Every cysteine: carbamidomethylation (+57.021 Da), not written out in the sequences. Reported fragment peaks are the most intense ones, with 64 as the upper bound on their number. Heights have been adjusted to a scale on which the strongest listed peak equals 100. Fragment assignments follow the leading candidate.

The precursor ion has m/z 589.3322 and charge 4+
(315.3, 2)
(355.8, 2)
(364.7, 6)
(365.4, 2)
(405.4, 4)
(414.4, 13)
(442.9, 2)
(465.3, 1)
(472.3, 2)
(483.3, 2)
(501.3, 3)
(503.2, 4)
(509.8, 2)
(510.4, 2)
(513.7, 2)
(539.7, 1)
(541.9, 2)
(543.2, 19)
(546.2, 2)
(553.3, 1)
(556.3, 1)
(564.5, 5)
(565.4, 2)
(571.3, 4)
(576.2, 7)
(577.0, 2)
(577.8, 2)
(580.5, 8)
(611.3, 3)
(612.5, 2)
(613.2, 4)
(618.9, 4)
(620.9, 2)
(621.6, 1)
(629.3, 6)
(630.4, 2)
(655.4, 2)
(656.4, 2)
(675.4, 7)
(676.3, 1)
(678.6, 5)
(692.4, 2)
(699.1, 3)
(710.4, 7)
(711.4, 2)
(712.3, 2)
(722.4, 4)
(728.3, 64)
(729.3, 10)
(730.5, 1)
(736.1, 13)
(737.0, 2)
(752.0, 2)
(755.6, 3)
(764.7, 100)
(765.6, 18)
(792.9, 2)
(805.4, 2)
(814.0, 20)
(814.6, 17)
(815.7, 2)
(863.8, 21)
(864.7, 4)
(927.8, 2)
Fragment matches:
  678.6 y12^2+
  736.1 y13^2+ +D
  764.7 y14^2+ +G
  814.0 y15^2+ +V
  543.2 y15^3+
  863.8 y16^2+ +V
  501.3 b6
  629.3 b7 +Q
  483.3 b6-18
  611.3 b7-18
  710.4 b8-18
  414.4 y11^3+ or b9^2+
  728.3 b8 or y21^3+
  630.4 b7 isotope
Possible identities:
1) TASAGIQVVGDDLTVTNPKRIAK, probability 99%
Modified residues: none
Molecular formula: C101H176N30O34
Precursor mass error: +1.3 ppm
Share of listed intensity explained: 62%
Protein match: Alpha-enolase (ENO1, P06733)
Organism: Homo sapiens
Measured neutral mass: 2353.300 Da

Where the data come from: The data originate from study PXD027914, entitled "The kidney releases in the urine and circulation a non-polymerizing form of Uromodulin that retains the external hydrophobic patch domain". Material from Homo sapiens was analysed. Sample details: method: Orbitrap Fusion Lumos, chymotrypsin digest, CID. Peptides were generated by digestion with chymotrypsin. Dissociation method: CID. Low-resolution MS/MS; allow 0.5 m/z on fragment masses.